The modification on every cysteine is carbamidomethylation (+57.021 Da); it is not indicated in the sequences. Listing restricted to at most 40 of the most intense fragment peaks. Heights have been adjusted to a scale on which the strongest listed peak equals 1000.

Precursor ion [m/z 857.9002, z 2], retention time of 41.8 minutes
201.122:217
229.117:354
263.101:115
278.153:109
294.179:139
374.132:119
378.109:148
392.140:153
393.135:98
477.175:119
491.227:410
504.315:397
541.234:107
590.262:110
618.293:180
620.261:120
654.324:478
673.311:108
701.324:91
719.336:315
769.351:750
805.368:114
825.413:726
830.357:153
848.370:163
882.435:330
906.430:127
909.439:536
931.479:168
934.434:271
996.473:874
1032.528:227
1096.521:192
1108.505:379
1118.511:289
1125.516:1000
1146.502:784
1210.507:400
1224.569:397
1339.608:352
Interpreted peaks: {"201.122": "a2", "229.117": "b2", "263.101": "internal-FD", "278.153": "y2", "374.132": "internal-EFD-H2O", "392.140": "internal-EFD", "393.135": "internal-DYN", "654.324": "y5", "769.351": "y6", "882.435": "y7", "996.473": "y8", "1108.505": "y9-NH3", "1125.516": "y9", "1224.569": "y10", "1339.608": "y11"}
Proposed peptide: VEFDVENIDYNVMK (confidence 0.99)
Modifications: none; Chemical formula: C76H115N17O26S; Mass error: -3.6 ppm; Share of listed intensity explained: 47%; Cleavages seen: 9 of 13; Precursor neutral mass: 1713.786 Da

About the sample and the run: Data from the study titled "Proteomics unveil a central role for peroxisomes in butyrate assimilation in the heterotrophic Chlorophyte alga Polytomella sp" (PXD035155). The biological material was derived from Polytomella sp. SAG 198.80. The sample: strain: SAG 198.80; material: cells; medium: HAP medium with acetate (1 gC/L); time: exponential growth phase. Proteins were proteolysed with trypsin. The measurements were made on Q Exactive HF.